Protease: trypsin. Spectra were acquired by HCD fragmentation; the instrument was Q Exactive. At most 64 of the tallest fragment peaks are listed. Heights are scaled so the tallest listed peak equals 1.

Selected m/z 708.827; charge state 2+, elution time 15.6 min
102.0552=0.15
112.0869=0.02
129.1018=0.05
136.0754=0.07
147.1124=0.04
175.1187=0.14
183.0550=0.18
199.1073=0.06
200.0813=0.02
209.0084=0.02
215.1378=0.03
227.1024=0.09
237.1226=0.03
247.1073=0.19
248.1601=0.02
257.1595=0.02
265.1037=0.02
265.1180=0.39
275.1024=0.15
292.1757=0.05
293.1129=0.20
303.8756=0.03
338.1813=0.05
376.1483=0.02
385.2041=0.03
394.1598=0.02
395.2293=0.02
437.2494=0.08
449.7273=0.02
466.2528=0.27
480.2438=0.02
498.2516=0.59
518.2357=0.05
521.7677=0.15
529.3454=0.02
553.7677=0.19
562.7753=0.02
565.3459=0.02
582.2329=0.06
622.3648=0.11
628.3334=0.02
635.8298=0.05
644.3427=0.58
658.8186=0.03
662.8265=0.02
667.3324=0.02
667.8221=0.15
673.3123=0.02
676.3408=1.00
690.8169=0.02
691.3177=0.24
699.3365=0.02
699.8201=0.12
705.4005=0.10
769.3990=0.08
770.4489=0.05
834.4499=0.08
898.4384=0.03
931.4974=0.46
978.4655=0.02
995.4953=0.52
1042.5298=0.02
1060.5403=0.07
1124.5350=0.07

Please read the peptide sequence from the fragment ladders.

A neutral mass of 1415.639 Da follows from the precursor at m/z 708.827 with charge 2+.

y ions, from the C-terminus, starting at water plus a proton (19.018):
y1 175.1187: +156.1009 = R
y2 338.1813: +163.0626 = Y
y3 437.2494: +99.0681 = V
y4 565.3459: +128.0965 = K
y5 622.3648: +57.0189 = G
y6 769.3990: +147.0342 = M(+15.99)
y7 898.4384: +129.0394 = E
y8 995.4953: +97.0569 = P
y9 1124.5350: +129.0397 = E
Subtract the last y ion from the whole peptide (MH+): 292.11 = a gap, perhaps E + Y

That gives [gap 292.11]EPEM(+15.99)GKVYR; these steps do not settle the rest.

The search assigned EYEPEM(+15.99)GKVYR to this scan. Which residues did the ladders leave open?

EY accounts for the 292.11 gap (calc. 292.106).
The whole peptide comes to 1415.639 Da, against 1415.639 measured.

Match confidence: 99%
Fragment assignments: 498.2516 y(8) 2+, 995.4953 y(8), 931.4974 y(8)-CH4SO, 265.1180 a(2), 466.2528 y(8)-CH4SO 2+, 293.1129 b(2), 553.7677 y(9)-H2O 2+, 102.0552 a(1), 275.1024 b(2)-H2O, 175.1187 y(1), 699.8201 prec-H2O 2+, 622.3648 y(5), 705.4005 y(6)-CH4SO, 227.1024 internal EP, 834.4499 y(7)-CH4SO, 437.2494 y(3), 769.3990 y(6), 136.0754 imm(Y), 1124.5350 y(9), 1060.5403 y(9)-CH4SO, 199.1073 internal EP-CO, 338.1813 y(2), 898.4384 y(7), 385.2041 y(6) 2+, 562.7753 y(9) 2+, 565.3459 y(4), 112.0869 imm(R-NH3), 449.7273 y(7) 2+, 978.4655 y(8)-NH3, 394.1598 a(3)